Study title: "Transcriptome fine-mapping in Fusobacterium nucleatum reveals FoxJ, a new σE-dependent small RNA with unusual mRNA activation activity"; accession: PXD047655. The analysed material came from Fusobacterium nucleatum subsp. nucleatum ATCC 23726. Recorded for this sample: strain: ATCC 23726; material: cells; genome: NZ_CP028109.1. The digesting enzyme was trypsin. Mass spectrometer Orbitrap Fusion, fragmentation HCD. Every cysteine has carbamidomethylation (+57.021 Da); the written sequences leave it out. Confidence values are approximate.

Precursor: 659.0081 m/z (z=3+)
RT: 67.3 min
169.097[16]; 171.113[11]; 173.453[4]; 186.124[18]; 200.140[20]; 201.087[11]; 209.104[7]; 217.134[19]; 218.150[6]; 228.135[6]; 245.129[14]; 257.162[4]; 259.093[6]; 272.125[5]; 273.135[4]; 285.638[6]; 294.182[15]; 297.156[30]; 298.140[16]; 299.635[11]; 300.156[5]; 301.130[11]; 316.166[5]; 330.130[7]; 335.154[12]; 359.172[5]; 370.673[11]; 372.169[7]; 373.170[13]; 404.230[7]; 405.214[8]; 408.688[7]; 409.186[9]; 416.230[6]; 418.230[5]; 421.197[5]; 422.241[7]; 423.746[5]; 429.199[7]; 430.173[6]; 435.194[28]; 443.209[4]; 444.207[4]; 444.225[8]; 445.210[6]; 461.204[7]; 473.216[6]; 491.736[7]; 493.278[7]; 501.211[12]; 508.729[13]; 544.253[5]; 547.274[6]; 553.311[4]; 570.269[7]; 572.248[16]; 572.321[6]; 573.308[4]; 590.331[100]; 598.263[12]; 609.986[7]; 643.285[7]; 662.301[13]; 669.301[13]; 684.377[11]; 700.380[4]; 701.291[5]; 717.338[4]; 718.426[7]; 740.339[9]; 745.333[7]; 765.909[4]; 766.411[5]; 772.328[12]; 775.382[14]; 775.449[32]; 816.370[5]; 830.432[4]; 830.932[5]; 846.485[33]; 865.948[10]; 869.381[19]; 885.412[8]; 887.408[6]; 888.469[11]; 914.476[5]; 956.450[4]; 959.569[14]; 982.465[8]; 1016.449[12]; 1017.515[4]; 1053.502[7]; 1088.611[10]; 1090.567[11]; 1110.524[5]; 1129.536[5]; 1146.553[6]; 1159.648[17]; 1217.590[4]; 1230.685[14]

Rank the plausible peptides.
FPAEYHAAELAGKPAQFK 99%

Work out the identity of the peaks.
169.097 int PA, 186.124 int GK, 201.087 int AE, 209.104 int HA, 217.134 a2, 245.129 b2, 257.162 int AGK, 272.125 int AAE, 273.135 int YH-CO, 294.182 y2, 297.156 int PAQ, 298.140 int PAE, 301.130 int YH, 316.166 b3, 372.169 int YHA, 373.170 b6++, 404.230 y3-H2O, 405.214 y3-NH3, 408.688 b7++, 409.186 int HAAE, 422.241 y3, 423.746 y8++, 430.173 int EYH, 444.207 b8++, 444.225 int PAQF, 445.210 b4, 461.204 int PAEY, 493.278 y4, 501.211 int AEYH, 508.729 b9++, 573.308 y5-NH3, 590.331 y5, 598.263 int PAEYH, 609.986 y17+++, 669.301 int PAEYHA, 684.377 y13++, 717.338 a6, 718.426 y6, 745.333 b6, 765.909 y14++, 766.411 y14++ isotope, 775.449 y7, 816.370 b7, 830.432 y15++, 830.932 y15++ isotope, 846.485 y8, 865.948 y16++, 887.408 b8, 914.476 y17++, 959.569 y9, 1016.449 b9, 1088.611 y10, 1129.536 b10, 1159.648 y11, 1230.685 y12
Looks chimeric with: VAEEIIDEAEAK (2+, m/z 658.83): 171.113 b2, 218.150 y2, 300.156 b3, 418.230 y4, 429.199 b4, 547.274 y5, 662.301 y6, 775.382 y7, 888.469 y8, 1017.515 y9, 1146.553 y10, 1217.590 y11